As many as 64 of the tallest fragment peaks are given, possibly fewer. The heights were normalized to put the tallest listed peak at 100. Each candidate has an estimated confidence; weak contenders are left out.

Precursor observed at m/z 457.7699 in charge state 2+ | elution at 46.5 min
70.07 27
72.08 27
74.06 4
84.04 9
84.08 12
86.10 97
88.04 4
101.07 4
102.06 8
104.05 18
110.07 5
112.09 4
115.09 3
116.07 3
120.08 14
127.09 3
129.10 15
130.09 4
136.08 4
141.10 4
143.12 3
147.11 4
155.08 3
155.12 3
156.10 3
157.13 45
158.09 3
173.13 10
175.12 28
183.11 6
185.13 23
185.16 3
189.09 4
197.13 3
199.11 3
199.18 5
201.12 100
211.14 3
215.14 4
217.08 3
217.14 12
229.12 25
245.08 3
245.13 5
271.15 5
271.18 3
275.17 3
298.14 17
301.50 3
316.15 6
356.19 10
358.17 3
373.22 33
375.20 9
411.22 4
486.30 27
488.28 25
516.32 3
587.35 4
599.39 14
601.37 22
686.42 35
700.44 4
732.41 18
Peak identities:
mz,ion
175.12,y1
373.22,y3
486.30,y4
599.39,y5
686.42,y6
229.12,b2
158.09,y1-NH3
356.19,y3-NH3
298.14,b3-H2O
411.22,b4-H2O
88.04,a1
201.12,a2
199.11,internal PT
211.14,internal LP
70.07,imm(P)
74.06,imm(T)
86.10,imm(L/I)
112.09,imm(R-NH3)
What it could be:
- DLSLLPTR, probability 99%
Modifications: none; Molecular formula: C40H71N11O13; Theoretical neutral mass: 913.5233 Da; Backbone bonds with an ion: 5 of 7; Precursor neutral mass: 913.525 Da; Order not fixed by the main ion series: D1-L2, P6-T7

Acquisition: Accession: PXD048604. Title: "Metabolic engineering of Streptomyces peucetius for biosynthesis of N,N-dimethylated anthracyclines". The biological source of the sample is Streptomyces peucetius subsp. caesius. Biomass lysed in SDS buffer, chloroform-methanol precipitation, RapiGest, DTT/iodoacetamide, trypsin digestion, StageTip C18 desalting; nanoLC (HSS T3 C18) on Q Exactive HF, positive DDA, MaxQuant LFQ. The peptides result from digestion with trypsin. MS2 spectra: HCD, acquired on Q Exactive HF.